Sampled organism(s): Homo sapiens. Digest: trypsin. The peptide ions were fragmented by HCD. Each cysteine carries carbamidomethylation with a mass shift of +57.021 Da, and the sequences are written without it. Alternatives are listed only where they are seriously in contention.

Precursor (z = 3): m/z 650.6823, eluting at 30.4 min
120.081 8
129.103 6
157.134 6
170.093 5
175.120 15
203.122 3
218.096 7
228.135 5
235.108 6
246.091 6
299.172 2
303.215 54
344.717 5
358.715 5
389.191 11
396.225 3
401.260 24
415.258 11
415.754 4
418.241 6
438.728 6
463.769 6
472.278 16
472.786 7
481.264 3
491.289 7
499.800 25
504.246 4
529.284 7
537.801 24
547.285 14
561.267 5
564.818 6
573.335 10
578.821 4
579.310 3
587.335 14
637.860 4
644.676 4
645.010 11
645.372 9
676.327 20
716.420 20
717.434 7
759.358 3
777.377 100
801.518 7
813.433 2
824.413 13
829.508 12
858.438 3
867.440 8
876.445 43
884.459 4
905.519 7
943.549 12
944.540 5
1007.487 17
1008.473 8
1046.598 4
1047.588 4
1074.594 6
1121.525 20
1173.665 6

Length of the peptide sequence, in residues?
17 residues in total.

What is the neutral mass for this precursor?
1949.025 Da. Working: subtract the proton mass 1.00728 from the m/z, then multiply by 3.

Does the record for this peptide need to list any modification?
Negative.

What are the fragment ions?
immonium F (120.081), y(1) (175.120), internal-NM-CO (218.096), internal-IN (228.135), internal-NM (246.091), internal-AIN (299.172), y(2) (303.215), b(7)++ (358.715), y(6)++ (389.191), b(8)++ (415.258), y(3) (418.241), y(7)++ (438.728), b(9)-NH3++ (463.769), b(9)++ (472.278), y(8)++ (504.246), b(5)-NH3 (529.284), b(10)++ (537.801), y(4) (547.285), y(9)++ (561.267), b(11)-NH3++ (578.821), b(11)++ (587.335), b(12)++ (637.860), p-H2O+++ (644.676), p-NH3+++ (645.010), y(5) (676.327), b(7) (716.420), y(6)-H2O (759.358), y(6) (777.377), b(15)++ (824.413), b(8) (829.508), y(7)-H2O (858.438), y(7) (876.445), b(9) (943.549), y(8) (1007.487), a(10) (1046.598), b(10) (1074.594), y(9) (1121.525), b(11) (1173.665)

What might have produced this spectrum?
FGRKGVAINMVTEEDKR
Match probability: 0.99